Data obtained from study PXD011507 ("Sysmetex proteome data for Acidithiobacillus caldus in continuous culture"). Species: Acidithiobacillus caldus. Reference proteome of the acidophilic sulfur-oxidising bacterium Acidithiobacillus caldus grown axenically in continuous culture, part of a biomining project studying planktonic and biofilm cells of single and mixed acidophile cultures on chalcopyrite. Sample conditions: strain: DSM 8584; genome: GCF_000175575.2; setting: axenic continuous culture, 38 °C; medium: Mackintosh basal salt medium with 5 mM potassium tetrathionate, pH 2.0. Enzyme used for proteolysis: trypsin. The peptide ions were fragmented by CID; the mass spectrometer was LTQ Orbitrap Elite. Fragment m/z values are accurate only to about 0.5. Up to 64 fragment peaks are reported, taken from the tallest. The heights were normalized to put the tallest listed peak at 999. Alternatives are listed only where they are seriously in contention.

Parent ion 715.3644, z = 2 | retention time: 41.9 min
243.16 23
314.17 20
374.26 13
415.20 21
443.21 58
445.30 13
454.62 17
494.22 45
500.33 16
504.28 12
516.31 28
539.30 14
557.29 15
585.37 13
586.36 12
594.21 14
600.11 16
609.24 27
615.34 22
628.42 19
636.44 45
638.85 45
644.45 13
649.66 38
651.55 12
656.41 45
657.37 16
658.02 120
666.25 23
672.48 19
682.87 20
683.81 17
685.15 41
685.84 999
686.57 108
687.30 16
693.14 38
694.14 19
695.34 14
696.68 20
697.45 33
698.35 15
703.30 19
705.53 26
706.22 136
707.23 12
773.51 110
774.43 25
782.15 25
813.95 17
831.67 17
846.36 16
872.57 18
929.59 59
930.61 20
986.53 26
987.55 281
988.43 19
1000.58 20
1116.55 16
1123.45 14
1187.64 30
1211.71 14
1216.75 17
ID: IEAEPGSELTLDR 90%
Mods: none | Elemental formula: C60H100N16O24 | Monoisotopic mass: 1428.7096 Da | Matched intensity: 23% | Cleavages seen: 3 of 12 | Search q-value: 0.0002 | Protein's organism: Acidithiobacillus caldus | Observed mass: 1428.714 Da | Order not fixed by the main ion series: I1-E2, P5-R13
Annotation:
243.16 23 b2
314.17 20 b3
374.26 13 ?
415.20 21 a4
443.21 58 b4
445.30 13 ?
454.62 17 ?
494.22 45 y9^2
500.33 16 ?
504.28 12 ?
516.31 28 ?
539.30 14 ?
557.29 15 ?
585.37 13 ?
586.36 12 ?
594.21 14 ?
600.11 16 ?
609.24 27 ?
615.34 22 ?
628.42 19 ?
636.44 45 ?
638.85 45 ?
644.45 13 ?
649.66 38 ?
651.55 12 ?
656.41 45 a7
657.37 16 ?
658.02 120 ?
666.25 23 b7-H2O
672.48 19 ?
682.87 20 ?
683.81 17 ?
685.15 41 ?
685.84 999 ?
686.57 108 ?
687.30 16 ?
693.14 38 ?
694.14 19 ?
695.34 14 ?
696.68 20 ?
697.45 33 ?
698.35 15 ?
703.30 19 ?
705.53 26 ?
706.22 136 precursor-H2O^2
707.23 12 ?
773.51 110 ?
774.43 25 ?
782.15 25 ?
813.95 17 ?
831.67 17 ?
846.36 16 ?
872.57 18 ?
929.59 59 ?
930.61 20 ?
986.53 26 ?
987.55 281 y9
988.43 19 y9 M+1
1000.58 20 ?
1116.55 16 ?
1123.45 14 ?
1187.64 30 y11
1211.71 14 ?
1216.75 17 ?